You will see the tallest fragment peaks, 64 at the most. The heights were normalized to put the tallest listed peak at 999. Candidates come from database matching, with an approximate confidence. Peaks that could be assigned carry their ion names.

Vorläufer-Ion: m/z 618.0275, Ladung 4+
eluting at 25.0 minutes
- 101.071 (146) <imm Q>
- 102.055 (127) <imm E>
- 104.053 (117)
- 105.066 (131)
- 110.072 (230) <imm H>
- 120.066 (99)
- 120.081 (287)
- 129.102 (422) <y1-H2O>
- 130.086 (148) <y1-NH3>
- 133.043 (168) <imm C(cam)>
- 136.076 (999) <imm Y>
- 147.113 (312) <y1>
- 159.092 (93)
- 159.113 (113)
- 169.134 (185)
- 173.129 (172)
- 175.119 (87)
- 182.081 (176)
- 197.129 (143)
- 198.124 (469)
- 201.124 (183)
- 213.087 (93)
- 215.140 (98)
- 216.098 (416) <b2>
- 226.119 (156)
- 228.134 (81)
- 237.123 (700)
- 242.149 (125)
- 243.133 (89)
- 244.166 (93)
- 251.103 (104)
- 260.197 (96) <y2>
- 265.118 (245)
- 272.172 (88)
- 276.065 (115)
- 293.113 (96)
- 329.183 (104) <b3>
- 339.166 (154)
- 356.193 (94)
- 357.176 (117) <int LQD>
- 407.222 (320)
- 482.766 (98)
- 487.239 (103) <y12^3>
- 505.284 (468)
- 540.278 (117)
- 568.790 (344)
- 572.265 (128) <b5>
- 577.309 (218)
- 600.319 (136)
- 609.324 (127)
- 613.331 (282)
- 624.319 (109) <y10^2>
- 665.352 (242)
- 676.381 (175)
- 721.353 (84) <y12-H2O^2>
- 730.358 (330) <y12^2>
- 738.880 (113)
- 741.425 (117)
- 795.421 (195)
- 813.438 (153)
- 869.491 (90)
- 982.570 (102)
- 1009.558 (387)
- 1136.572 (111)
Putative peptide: SQLQDYC[+57.0215]DPDSYEKDHDLLK [90%]
Formula: C105H157N27O40S; Calculated mass: 2468.0802 Da; Precursor mass error: +0.3 ppm; Matched intensity: 33%; Backbone bonds with an ion: 7 of 19; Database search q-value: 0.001; Protein match: Lysine--tRNA ligase, cytoplasmic (KRS1, P15180); Protein positions: 156-175; Order taken from the database: S1-Q2, Q4-D5, Y6-D8, P9-D10, S11-L18

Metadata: The sample originates from Saccharomyces cerevisiae. Sample details: material: affinity-purified protein complexes from cell lysate; medium: YPD rich medium; time: grown to OD600 1.0; extract: anti-FLAG or IgG bead affinity purification, on-bead trypsin digest. The digest was prepared with trypsin. Instrument: Q Exactive HF (fragmentation by HCD).